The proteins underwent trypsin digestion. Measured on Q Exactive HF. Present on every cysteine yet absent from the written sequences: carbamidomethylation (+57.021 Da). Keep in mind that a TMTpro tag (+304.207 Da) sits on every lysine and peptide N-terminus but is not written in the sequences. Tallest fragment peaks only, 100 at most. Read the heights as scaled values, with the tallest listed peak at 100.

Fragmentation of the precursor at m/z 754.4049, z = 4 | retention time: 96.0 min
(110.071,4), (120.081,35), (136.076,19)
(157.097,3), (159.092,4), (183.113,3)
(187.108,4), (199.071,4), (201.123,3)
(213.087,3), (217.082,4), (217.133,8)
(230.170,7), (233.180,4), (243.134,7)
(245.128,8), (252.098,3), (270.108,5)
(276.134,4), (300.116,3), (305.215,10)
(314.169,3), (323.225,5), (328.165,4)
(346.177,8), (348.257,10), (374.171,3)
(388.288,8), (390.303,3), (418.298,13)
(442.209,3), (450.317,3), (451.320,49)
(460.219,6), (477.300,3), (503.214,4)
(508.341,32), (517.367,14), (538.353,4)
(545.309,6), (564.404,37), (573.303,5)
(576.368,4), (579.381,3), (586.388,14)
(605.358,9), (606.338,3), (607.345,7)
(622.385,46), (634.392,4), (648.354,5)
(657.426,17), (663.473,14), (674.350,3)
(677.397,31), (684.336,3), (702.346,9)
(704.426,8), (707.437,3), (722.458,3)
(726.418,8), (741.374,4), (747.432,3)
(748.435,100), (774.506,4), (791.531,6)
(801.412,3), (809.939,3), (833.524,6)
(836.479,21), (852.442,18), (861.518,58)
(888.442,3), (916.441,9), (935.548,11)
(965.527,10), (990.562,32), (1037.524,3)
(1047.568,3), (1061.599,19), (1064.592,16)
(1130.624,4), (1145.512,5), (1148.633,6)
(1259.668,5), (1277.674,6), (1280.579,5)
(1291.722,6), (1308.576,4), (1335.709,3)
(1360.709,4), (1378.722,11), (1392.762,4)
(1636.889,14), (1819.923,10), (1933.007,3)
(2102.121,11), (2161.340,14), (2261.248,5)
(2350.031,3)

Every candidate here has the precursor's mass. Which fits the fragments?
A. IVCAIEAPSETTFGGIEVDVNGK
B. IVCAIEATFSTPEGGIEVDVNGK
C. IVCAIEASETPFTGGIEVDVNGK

C. Matched b and y ion counts: 14 for A, 15 for B and 19 for C.

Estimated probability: 0.99
Ions assigned: 748.435: b4, 861.518: b5, 451.320: y1, 622.385: y3, 120.081: imm(F), 990.562: b6, 508.341: y2, 677.397: b3, 836.479: y5, 1061.599: b7, 1064.592: y7, 517.367: b2, 1636.889: y13, 418.298: b1, 1378.722: b10, 935.548: y6, 305.215: cleaved tag, 1819.923: b15-H2O, 605.358: y3-NH3, 245.128: internal PF, 704.426: y4-NH3, 217.133: internal PF-CO, 346.177: internal TPF, 243.134: internal IE, 1148.633: b8, 833.524: a5, 1291.722: y10, 1277.674: b9, 460.219: internal PFTGG, 573.303: internal PFTGGI, 1259.668: b9-H2O, 1392.762: y11, 217.082: internal SE, 1130.624: b8-H2O, 1360.709: b10-H2O, 328.165: internal TPF-H2O, 199.071: internal SE-H2O, 809.939: y13-H2O 2+, 390.303: a1, 1047.568: y7-NH3, 1933.007: b16-H2O, 314.169: internal AIE